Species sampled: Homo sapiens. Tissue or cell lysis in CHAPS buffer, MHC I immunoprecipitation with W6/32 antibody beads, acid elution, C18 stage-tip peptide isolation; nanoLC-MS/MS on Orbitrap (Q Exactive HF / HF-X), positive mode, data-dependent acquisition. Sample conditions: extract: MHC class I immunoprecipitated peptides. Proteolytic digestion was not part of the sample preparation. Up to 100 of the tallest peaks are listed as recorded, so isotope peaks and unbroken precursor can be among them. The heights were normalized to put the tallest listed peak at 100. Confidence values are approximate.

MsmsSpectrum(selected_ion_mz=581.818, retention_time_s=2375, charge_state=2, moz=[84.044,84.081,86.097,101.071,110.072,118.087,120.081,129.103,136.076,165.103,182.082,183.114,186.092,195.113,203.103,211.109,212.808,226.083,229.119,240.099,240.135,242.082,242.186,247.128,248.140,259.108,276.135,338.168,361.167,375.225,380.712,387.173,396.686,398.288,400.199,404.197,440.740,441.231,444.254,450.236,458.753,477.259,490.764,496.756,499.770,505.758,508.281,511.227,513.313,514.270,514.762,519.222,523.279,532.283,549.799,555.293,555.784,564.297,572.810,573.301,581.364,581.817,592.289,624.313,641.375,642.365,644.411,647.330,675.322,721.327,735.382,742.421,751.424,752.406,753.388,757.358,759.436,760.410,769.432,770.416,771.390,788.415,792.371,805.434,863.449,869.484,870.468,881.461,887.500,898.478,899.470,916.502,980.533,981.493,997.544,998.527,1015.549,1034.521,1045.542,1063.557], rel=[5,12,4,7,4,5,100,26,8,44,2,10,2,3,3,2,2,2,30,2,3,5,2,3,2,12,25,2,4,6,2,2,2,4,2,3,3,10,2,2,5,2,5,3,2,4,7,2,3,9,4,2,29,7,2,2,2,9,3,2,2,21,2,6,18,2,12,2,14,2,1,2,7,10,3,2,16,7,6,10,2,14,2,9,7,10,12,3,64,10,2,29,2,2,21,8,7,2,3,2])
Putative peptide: FQQDRIKEV (firm, 99%)
Mods: none
Elemental formula: C51H83N15O16
Theoretical neutral mass: 1161.6142 Da
Matched intensity: 67%
Backbone bonds with an ion: 8 of 8
From protein: Ubiquitin-associated protein 1-like (UBAP1L, F5GYI3)
Protein's organism: Homo sapiens
Precursor neutral mass: 1161.621 Da
Stretches of unproven order: none
Matched peaks: y1 +V = 118.087, y2 +E = 247.128, y3 +K = 375.225, y5 +RI = 644.411, y6 +D = 759.436, y7 +Q = 887.500, y7^2 = 444.254, y8 +Q = 1015.549, y8^2 = 508.281, b2 +FQ = 276.135, b3 +Q = 404.197, b4 +D = 519.222, b5 +R = 675.322, b5^2 = 338.168, b6 +I = 788.415, b7 +K = 916.502, b7^2 = 458.753, b8 +E = 1045.542, b8^2 = 523.279, y2-18 = 229.119, y6-17 = 742.421, y7-18 = 869.484, y7-17 = 870.468, y8-18 = 997.544, y8-17 = 998.527, y8-17^2 = 499.770, b2-17 = 259.108, b3-17 = 387.173, b6-17 = 771.390, b7-18 = 898.478, b7-17 = 899.470, b7-17^2 = 450.236, b8-18^2 = 514.270, b8-17^2 = 514.762, a2 = 248.140, a5 = 647.330, a6 = 760.410, prec-18^2 = 572.810, prec-17^2 = 573.301, prec^2 = 581.817, IK internal = 242.186, RIK internal = 398.288, DRIK internal = 513.313, immonium E-18 = 84.044, immonium K-17 = 84.081, immonium L/I = 86.097, immonium Q = 101.071, immonium F = 120.081